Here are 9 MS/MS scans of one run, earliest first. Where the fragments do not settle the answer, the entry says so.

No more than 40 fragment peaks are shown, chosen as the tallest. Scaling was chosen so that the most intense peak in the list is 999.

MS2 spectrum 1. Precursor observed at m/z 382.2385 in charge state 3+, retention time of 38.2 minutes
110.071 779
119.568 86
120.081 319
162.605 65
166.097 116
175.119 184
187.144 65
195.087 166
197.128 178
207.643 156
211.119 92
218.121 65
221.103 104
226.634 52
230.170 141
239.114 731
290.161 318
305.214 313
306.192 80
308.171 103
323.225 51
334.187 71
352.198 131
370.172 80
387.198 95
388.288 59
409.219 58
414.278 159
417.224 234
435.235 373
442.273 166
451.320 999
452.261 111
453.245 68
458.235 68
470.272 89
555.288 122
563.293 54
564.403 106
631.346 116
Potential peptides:
1) HTLTQIK[TMTpro] - 0.99
Fragment annotation: 110.071 immonium H; 211.119 a(2); 218.121 b(4)-18^2+; 221.103 b(2)-18; 239.114 b(2); 305.214 tag ion; 334.187 b(3)-18; 352.198 b(3); 435.235 b(4)-18; 451.320 y(1); 453.245 b(4); 563.293 b(5)-18; 564.403 y(2)

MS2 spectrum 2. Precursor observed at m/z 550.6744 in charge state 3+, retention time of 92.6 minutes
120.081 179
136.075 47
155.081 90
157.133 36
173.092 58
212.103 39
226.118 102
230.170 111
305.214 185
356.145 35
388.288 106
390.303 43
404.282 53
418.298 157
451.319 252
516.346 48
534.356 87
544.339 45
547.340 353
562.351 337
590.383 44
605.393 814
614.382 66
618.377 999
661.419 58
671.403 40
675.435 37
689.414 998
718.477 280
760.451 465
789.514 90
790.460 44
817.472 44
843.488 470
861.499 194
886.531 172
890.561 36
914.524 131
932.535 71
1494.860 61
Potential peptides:
1) [TMTpro]-LEAAATALAT[Dehydrated]K[TMTpro] - 0.90
Fragment annotation: 155.081 internal AT[Dehydrated]; 173.092 internal AT; 305.214 tag ion; 390.303 a(1); 418.298 b(1); 451.319 y(1); 516.346 y(2)-18; 534.356 y(2); 547.340 b(2); 590.383 a(3); 605.393 y(3); 618.377 b(3); 661.419 a(4); 671.403 b(4)-18; 689.414 b(4); 718.477 y(4); 760.451 b(5); 789.514 y(5); 843.488 b(6)-18; 861.499 b(6); 890.561 y(6); 914.524 b(7)-18; 932.535 b(7)

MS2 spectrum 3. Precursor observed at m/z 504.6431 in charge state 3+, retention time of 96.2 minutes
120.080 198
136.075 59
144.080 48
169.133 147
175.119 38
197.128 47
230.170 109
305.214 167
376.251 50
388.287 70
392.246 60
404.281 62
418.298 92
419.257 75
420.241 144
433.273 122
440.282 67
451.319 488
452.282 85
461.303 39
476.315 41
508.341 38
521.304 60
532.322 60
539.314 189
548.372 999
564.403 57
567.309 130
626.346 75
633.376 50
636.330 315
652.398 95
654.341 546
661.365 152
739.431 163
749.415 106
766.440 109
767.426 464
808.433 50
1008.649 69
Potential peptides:
1) [TMTpro]-DFSLPVPK[TMTpro] as its M+1 isotope - 0.99
Fragment annotation: 120.080 immonium F; 169.133 internal PV-28; 197.128 internal PV; 305.214 tag ion; 392.246 a(1); 420.241 b(1); 451.319 y(1); 539.314 a(2); 548.372 y(2); 567.309 b(2); 626.346 a(3); 636.330 b(3)-18; 654.341 b(3); 739.431 a(4); 749.415 b(4)-18; 767.426 b(4)

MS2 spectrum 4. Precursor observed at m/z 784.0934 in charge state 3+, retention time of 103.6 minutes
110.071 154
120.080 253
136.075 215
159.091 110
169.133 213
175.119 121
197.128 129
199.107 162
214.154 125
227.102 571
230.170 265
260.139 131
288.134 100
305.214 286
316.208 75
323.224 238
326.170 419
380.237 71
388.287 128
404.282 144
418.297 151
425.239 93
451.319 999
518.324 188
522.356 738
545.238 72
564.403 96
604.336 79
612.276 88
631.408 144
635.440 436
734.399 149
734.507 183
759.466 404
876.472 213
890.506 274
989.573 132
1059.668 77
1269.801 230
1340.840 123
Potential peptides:
1) TWGADVVNM[Oxidation]TTVPEVVLAK[TMTpro] - 0.90
Fragment annotation: 159.091 immonium W; 260.139 a(2); 288.134 b(2); 305.214 tag ion; 326.170 internal VPE; 425.239 internal VPEV; 451.319 y(1); 522.356 y(2); 612.276 b(6)-18; 635.440 y(3); 734.507 y(4); 1059.668 y(7)

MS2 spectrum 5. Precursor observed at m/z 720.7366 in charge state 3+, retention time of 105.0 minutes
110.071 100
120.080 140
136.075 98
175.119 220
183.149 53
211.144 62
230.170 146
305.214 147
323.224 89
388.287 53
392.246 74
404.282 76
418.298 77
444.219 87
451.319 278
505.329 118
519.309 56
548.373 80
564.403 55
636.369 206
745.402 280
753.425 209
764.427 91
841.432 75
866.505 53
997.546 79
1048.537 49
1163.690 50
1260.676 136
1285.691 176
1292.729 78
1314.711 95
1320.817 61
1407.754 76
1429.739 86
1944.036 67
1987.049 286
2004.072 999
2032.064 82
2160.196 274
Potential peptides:
1) [TMTpro]-VVLDDK[TMTpro]DYFLFR with a sodium ion in place of a proton (+21.982 Da); the site is not settled - 0.40
Fragment annotation: 120.080 immonium F; 136.075 immonium Y; 175.119 y(1); 305.214 tag ion; 404.282 b(1); 745.402 y(5); 1292.729 y(7); 1429.739 y(8); 2160.196 parent

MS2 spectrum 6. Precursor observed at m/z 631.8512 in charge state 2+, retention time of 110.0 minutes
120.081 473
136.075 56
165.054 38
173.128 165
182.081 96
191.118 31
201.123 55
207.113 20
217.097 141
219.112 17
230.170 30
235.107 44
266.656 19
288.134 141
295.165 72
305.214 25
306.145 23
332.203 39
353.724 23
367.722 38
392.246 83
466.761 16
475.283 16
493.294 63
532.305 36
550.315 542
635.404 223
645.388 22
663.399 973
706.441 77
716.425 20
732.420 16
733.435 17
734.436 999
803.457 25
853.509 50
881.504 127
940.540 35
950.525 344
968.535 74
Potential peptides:
1) [TMTpro]-STGLAFSLY - 0.99
Fragment annotation: 120.081 immonium F; 136.075 immonium Y; 173.128 internal SL-28; 182.081 y(1); 191.118 internal AF-28; 201.123 internal SL; 207.113 internal FS-28; 217.097 internal FS-18; 219.112 internal AF; 235.107 internal FS; 288.134 internal AFS-18; 295.165 y(2); 305.214 tag ion; 306.145 internal AFS; 392.246 b(1); 475.283 b(2)-18; 493.294 b(2); 532.305 b(3)-18; 550.315 b(3); 635.404 a(4); 645.388 b(4)-18; 663.399 b(4); 706.441 a(5); 716.425 b(5)-18; 734.436 b(5); 853.509 a(6); 881.504 b(6); 940.540 a(7); 950.525 b(7)-18; 968.535 b(7)

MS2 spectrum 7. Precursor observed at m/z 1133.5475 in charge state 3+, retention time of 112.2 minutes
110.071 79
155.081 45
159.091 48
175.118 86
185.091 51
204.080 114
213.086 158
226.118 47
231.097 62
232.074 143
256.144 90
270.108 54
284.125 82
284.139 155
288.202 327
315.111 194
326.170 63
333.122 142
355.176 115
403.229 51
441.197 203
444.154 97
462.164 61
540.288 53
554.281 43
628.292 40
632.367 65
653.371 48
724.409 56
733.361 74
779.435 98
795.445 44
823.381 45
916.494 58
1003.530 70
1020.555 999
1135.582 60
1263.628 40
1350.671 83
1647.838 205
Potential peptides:
1) C[Carbamidomethyl]ATELPWAPDLDLGPDPSLSQDPGAAALHDLR - 0.90
Fragment annotation: 110.071 immonium H; 155.081 internal GP; 159.091 immonium W; 175.118 y(1); 185.091 internal PS; 204.080 a(2); 213.086 internal PD; 226.118 internal PGA; 231.097 internal TE; 232.074 b(2); 256.144 internal PW-28; 270.108 internal GPD; 284.125 internal APD; 284.139 internal PW; 288.202 y(2); 315.111 b(3)-18; 326.170 internal PDL; 333.122 b(3); 355.176 internal PWA; 403.229 y(3); 441.197 internal PDLD; 444.154 b(4)-18; 462.164 b(4); 540.288 y(4); 554.281 internal PDLDL; 628.292 internal PSLSQD; 653.371 y(5); 724.409 y(6); 795.445 y(7); 1003.530 y(10)-17; 1020.555 y(10); 1135.582 y(11); 1350.671 y(13); 1647.838 y(16)

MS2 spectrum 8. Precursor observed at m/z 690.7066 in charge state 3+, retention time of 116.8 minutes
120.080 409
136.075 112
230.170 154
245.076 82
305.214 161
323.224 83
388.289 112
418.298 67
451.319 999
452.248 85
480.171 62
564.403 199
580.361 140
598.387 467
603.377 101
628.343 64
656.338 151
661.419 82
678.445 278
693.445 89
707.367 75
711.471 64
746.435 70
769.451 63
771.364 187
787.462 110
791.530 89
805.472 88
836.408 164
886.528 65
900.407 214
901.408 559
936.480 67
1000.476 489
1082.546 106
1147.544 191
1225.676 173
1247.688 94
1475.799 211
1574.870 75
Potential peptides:
1) [TMTpro]-M[Oxidation]GFDEVFMINLK[TMTpro] as its M+2 isotope - 0.90
Fragment annotation: 120.080 immonium F; 305.214 tag ion; 451.319 y(1); 452.248 b(1); 564.403 y(2); 628.343 a(3); 656.338 b(3); 661.419 y(3)-17; 678.445 y(3); 707.367 b(4)-64; 771.364 b(4); 791.530 y(4); 836.408 b(5)-64; 900.407 b(5); 901.408 b(5) iso1; 1082.546 b(7)-64

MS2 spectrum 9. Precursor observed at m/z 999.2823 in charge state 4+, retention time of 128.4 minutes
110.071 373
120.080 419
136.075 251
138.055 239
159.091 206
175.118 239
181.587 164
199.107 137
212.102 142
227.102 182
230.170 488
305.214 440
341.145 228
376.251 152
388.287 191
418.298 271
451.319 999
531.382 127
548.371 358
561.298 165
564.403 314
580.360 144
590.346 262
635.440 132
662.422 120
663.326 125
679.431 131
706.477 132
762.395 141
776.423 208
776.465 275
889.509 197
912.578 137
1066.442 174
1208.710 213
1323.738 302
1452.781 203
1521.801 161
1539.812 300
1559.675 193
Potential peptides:
1) [TMTpro]-K[TMTpro]EAVGDDESVPENVLNFDDLTADALAALK[TMTpro] plus a sodium ion in place of a proton (+21.982 Da), site not determined - 0.40
Fragment annotation: 120.080 immonium F; 305.214 tag ion; 341.145 internal PEN; 451.319 y(1); 564.403 y(2); 635.440 y(3); 706.477 y(4); 1208.710 b(6); 1323.738 b(7); 1452.781 b(8); 1521.801 b(9)-18; 1539.812 b(9)

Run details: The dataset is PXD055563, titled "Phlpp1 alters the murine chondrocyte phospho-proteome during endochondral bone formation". This sample is of Mus musculus origin. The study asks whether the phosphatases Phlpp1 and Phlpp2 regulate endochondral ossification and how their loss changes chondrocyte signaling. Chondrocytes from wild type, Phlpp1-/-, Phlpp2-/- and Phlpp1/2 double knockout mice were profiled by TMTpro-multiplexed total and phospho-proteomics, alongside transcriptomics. Conditions of this sample: material: chondrocytes; extract: total protein (unenriched); fraction: 01. Enzyme: trypsin. The instrument in this experiment was Orbitrap Fusion Lumos.